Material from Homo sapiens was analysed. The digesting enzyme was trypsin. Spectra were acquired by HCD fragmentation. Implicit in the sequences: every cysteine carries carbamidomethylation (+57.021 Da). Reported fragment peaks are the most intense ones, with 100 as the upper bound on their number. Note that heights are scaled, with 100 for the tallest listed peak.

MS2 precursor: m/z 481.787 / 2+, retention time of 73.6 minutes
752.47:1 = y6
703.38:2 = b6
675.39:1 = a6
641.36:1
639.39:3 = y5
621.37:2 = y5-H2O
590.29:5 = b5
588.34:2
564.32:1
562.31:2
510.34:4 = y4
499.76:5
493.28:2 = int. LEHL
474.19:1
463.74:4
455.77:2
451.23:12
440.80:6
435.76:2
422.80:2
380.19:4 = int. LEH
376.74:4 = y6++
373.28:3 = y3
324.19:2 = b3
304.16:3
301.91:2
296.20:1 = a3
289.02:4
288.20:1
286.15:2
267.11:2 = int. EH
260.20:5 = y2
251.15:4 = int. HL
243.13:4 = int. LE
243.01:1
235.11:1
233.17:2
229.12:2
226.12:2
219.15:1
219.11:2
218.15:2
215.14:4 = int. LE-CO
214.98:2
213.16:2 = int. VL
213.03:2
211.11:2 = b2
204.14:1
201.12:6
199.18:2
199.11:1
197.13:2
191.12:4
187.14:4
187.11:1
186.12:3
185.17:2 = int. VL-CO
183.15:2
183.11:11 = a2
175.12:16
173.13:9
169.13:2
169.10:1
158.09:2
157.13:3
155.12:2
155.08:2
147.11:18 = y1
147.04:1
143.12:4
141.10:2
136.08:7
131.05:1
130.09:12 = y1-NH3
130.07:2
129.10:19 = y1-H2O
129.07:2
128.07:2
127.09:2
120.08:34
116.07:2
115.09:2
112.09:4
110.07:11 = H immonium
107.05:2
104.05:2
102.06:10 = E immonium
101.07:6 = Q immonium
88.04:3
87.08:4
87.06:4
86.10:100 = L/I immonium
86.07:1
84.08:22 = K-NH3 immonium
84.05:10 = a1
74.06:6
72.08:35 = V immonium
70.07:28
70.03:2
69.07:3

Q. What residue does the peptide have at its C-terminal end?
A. K, that is, lysine.

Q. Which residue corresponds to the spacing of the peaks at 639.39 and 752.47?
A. The residue matching the gap of 113.08 is leucine or isoleucine (L/I), residue mass 113.08.

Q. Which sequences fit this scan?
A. (pyro)-QVLEHLLK
Confidence: confident

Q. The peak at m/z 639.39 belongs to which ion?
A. What appears at m/z 639.39 is y5, namely the last 5 residues (EHLLK), charge 1+.

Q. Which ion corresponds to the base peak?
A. m/z 86.10 corresponds to L/I immonium, i.e. the immonium ion of leucine or isoleucine.